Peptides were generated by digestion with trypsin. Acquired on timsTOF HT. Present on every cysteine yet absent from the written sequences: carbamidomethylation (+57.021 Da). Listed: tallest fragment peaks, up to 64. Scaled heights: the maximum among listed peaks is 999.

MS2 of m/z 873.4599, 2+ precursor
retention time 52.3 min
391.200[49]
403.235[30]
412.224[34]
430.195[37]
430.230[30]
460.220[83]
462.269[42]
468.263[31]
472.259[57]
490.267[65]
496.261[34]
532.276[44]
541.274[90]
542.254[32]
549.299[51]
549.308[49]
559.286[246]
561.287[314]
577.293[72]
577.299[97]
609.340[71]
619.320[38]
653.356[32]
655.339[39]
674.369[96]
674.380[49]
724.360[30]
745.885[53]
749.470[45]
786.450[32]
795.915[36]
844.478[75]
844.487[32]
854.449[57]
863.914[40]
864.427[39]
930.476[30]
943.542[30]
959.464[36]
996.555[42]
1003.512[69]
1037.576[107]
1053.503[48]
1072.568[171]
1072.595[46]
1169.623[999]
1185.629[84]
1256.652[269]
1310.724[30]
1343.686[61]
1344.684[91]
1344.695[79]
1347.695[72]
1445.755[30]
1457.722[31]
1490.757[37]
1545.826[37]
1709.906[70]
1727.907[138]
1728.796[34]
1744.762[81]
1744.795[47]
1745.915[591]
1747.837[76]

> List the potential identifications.
VGVFSSPPMGLLPQ(deam)TSK 0.95

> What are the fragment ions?
internal GVFS at 391.200, b4 at 403.235, a5 at 462.269, b5-H2O at 472.259, b5 at 490.267, internal PPMGL at 496.261, a6 at 549.299, b6-H2O at 559.286, y5 at 561.287, b6 at 577.299, internal PPMGLL at 609.340, y6 at 674.369, y14++ at 745.885, y8 at 844.478, b10 at 959.464, y11 at 1169.623, b12 at 1185.629, y12 at 1256.652, y13 at 1343.686, y13 isotope at 1344.684, y13 isotope at 1344.695, y14 at 1490.757, precursor at 1745.915

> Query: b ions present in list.
b4, b5, b6, b10 and b12.

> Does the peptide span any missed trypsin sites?
No.